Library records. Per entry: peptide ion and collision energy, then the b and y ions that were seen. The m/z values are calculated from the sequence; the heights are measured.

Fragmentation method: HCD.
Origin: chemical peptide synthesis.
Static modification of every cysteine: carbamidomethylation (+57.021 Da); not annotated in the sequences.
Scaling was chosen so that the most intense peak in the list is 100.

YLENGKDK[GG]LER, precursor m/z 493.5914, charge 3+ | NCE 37
BEGIN PEAKS
	175.12   52% y1
	277.15   20% b2
	304.16   33% y2
	387.71   2% y5^2+
	417.25   42% y3
	451.76   31% y6^2+
	480.27   58% y7^2+
	537.29   56% y8^2+
	601.81   33% y9^2+
	658.35   24% y10^2+
	659.38   62% y4
	774.41   100% y5
	902.51   17% y6
	959.53   33% y7
	1073.57   16% y8
	1202.61   3% y9
END PEAKS

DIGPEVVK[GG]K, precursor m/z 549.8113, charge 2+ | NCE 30
BEGIN PEAKS
	147.11   16% y1
	229.12   31% b2
	286.14   13% b3
	383.19   10% b4
	389.25   31% y2
	407.25   82% y6^2+
	435.76   73% y7^2+
	488.32   41% y3
	512.24   2% b5
	587.39   37% y4
	611.30   3% b6
	710.37   3% b7
	716.43   23% y5
	813.48   37% y6
	870.50   100% y7
	952.51   3% b8
END PEAKS

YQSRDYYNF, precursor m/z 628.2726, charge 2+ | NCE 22
BEGIN PEAKS
	166.09   29% y1
	280.13   50% y2
	292.13   29% b2
	379.16   2% b3
	407.18   3% b6^2+
	443.19   8% y3
	488.71   8% b7^2+
	535.26   4% b4
	545.73   75% b8^2+
	606.26   20% y4
	650.29   6% b5
	813.35   30% b6
	877.38   4% y6
	964.42   53% y7
	976.42   100% b7
	1090.46   44% b8
END PEAKS

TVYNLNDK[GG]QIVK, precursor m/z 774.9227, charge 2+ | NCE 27
BEGIN PEAKS
	147.11   24% y1
	201.12   51% b2
	246.18   24% y2
	359.27   10% y3
	364.19   14% b3
	478.23   11% b4
	487.32   14% y4
	536.31   10% y8^2+
	591.31   11% b5
	593.33   14% y9^2+
	674.86   100% y10^2+
	724.40   5% y11^2+
	729.46   21% y5
	820.38   5% b7
	844.49   21% y6
	958.53   82% y7
	1071.62   48% y8
	1185.66   55% y9
	1348.72   64% y10
END PEAKS

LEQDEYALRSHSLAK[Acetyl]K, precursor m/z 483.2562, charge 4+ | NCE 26
BEGIN PEAKS
	147.11   6% y1
	243.13   64% b2
	294.69   1% y5^2+
	317.22   5% y2
	361.22   1% y9^3+
	371.19   5% b3
	384.90   4% y10^3+
	388.26   16% y3
	439.25   13% y11^3+
	448.22   1% b11^3+
	482.27   9% y12^3+
	484.79   11% y8^2+
	486.22   3% b4
	501.34   13% y4
	520.61   35% y13^3+
	541.33   23% y9^2+
	563.30   100% y14^3+
	576.85   56% y10^2+
	588.37   21% y5
	595.30   18% b15^3+
	606.31   43% y15^3+
	615.26   4% b5
	658.38   49% y11^2+
	671.82   1% b11^2+
	722.90   26% y12^2+
	780.41   51% y13^2+
	812.46   1% y7
END PEAKS

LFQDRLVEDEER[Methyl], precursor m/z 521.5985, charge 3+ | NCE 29
BEGIN PEAKS
	189.13   3% y1
	261.16   5% b2
	318.18   6% y2
	387.22   1% b6^2+
	447.22   5% y3
	530.28   5% y8^2+
	562.25   5% y4
	587.79   14% y9^2+
	651.82   100% y10^2+
	660.35   2% b5
	691.29   10% y5
	725.35   60% y11^2+
	773.43   3% b6
	790.36   2% y6
	872.50   1% b7
	903.44   1% y7
END PEAKS

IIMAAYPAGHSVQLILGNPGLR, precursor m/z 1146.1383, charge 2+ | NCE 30
BEGIN PEAKS
	175.12   9% y1
	227.18   17% b2
	358.22   6% b3
	429.25   14% b4
	442.28   22% y4
	500.29   19% b5
	613.34   21% y6
	726.43   24% y7
	814.97   100% y16^2+
	839.51   9% y8
	896.50   41% y17^2+
	932.02   5% y18^2+
	952.59   8% y9
	967.53   8% y19^2+
	1025.52   6% b10
	1033.05   9% y20^2+
	1080.65   8% y10
	1179.72   14% y11
	1266.75   27% y12
	1460.83   22% y14
	1531.87   8% y15
	1628.92   87% y16
	1791.99   8% y17
END PEAKS

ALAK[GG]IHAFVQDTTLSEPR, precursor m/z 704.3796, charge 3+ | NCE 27
BEGIN PEAKS
	175.12   3% y1
	185.13   42% b2
	256.17   7% b3
	272.17   40% y2
	401.21   7% y3
	402.22   2% y7^2+
	483.78   7% b8^2+
	488.25   54% y4
	498.30   8% b4
	523.76   4% y9^2+
	533.31   5% b9^2+
	597.34   9% b10^2+
	601.33   48% y5
	611.39   4% b5
	654.86   17% b11^2+
	702.38   51% y6
	705.38   8% b12^2+
	748.45   10% b6
	750.88   15% y13^2+
	755.90   4% b13^2+
	803.43   45% y7
	807.42   8% y14^2+
	812.45   3% b14^2+
	819.48   7% b7
	918.45   64% y8
	920.48   3% b16^2+
	928.49   24% y15^2+
	964.01   100% y16^2+
	966.55   15% b8
	1020.55   4% y17^2+
	1046.51   34% y9
	1065.62   26% b9
	1145.58   11% y10
	1193.68   5% b10
	1292.65   8% y11
	1308.71   4% b11
	1363.69   6% y12
	1409.75   2% b12
	1500.74   3% y13
END PEAKS

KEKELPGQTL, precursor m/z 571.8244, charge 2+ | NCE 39
BEGIN PEAKS
	132.10   44% y1
	233.15   100% y2
	258.14   24% b2
	314.69   1% b5^2+
	361.21   3% y3
	363.21   7% b6^2+
	386.24   17% b3
	391.72   18% b7^2+
	418.23   2% y4
	455.75   13% b8^2+
	506.28   4% b9^2+
	515.28   61% y5
	628.37   76% y6
	725.42   6% b6
	782.44   17% b7
	885.50   3% y8
	910.50   27% b8
	1011.55   3% b9
	1014.55   2% y9
END PEAKS

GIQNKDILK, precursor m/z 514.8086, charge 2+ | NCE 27
BEGIN PEAKS
	147.11   99% y1
	171.11   47% b2
	260.20   40% y2
	299.17   24% b3
	328.67   2% b6^2+
	373.28   53% y3
	385.21   4% b7^2+
	413.21   9% b4
	429.76   99% y7^2+
	486.30   21% y8^2+
	488.31   24% y4
	541.31   7% b5
	616.40   19% y5
	656.34   64% b6
	730.45   86% y6
	769.42   62% b7
	858.50   100% y7
	882.50   58% b8
END PEAKS

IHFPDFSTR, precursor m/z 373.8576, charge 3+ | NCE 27
BEGIN PEAKS
	175.12   14% y1
	182.10   3% y3^2+
	251.15   43% b2
	255.64   5% y4^2+
	276.17   38% y2
	305.65   5% b5^2+
	361.68   1% y6^2+
	363.20   100% y3
	398.22   75% b3
	510.27   26% y4
	610.30   19% b5
	625.29   4% y5
	757.37   2% b6
END PEAKS